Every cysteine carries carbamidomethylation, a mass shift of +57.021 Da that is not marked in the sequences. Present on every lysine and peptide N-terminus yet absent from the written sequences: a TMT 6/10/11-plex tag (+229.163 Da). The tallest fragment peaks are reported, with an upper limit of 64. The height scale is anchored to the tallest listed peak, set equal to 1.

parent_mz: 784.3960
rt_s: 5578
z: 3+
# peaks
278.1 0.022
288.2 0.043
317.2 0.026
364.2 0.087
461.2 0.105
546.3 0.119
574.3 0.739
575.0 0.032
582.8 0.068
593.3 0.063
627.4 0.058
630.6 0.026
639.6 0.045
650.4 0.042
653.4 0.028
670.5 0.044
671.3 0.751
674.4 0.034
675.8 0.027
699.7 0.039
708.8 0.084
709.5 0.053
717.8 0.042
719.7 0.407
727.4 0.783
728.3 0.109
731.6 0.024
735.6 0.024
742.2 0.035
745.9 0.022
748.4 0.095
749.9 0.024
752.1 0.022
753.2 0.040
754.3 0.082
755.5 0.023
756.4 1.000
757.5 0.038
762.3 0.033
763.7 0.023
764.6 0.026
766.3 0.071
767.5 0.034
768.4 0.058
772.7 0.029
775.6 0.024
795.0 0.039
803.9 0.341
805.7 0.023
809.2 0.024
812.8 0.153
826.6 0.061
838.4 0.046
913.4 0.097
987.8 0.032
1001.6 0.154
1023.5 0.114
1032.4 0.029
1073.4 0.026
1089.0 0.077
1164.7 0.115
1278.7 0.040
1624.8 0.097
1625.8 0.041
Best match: SYIGMGYYNCSVPQTILR
Match probability: 0.99
Modifications: only the fixed ones
Theoretical neutral mass: 2350.1653 Da
Share of listed intensity explained: 43%
Bonds covered: 12 of 17
Protein: Glycine dehydrogenase (decarboxylating), mitochondrial (Gldc, Q91W43)
Residues: 137-154
Taxon: Mus musculus
Precursor neutral mass: 2350.166 Da
Stretches of unproven order: Y2-I3, M5-G6, Q14-I16, L17-R18
Peak annotations:
- 288.2: y2
- 630.6: y5
- 727.4: y6
- 364.2: y6²⁺
- 826.6: y7
- 913.4: y8
- 675.8: y11²⁺
- 317.2: b1
- 593.3: b3
- 650.4: b4
- 838.4: b6
- 1001.6: b7
- 1164.7: b8
- 1278.7: b9
- 719.7: b10²⁺
- 1624.8: b12
- 812.8: b12²⁺
- 748.4: y12-H2O²⁺
- 754.3: b11-H2O²⁺
- 803.9: b12-H2O²⁺
- 1023.5: b16-H2O²⁺
- 728.3: y6 iso1
- 1625.8: b12 iso1

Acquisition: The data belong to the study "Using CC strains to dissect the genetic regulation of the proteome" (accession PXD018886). Sample species: Mus musculus. The sample: material: liver; strain: Collaborative Cross inbred strains (mixed); mixed: 10 Collaborative Cross mice of both sexes plus pooled reference channel. Protein digestion was performed with trypsin. MS/MS on Orbitrap Fusion Lumos, fragmentation by CID. Fragments were measured at unit resolution, so match them within 0.5 m/z.